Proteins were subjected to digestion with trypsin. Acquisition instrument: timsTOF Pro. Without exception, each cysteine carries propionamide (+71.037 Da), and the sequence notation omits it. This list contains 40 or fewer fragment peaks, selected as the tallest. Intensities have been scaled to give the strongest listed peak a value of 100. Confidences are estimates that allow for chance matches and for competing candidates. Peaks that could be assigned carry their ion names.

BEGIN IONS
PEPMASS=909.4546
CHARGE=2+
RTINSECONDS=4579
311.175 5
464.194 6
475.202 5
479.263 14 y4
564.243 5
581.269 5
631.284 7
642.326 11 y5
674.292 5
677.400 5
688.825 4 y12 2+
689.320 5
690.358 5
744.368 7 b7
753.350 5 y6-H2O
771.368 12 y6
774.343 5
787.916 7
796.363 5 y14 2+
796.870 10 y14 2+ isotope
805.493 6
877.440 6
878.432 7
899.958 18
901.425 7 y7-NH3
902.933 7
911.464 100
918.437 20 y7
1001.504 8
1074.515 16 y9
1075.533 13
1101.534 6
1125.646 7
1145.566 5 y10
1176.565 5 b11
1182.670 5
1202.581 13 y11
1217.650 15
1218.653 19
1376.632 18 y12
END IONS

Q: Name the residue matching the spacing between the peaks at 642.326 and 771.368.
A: Gap 129.042: glutamate (E), residue mass 129.043.

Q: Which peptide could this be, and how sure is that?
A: ILSQCGAGVFEYFNAK (secure)

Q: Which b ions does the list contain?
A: b7 and b11.

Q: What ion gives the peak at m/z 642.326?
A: m/z 642.326, ion y5, the last 5 residues (YFNAK), charge 1+.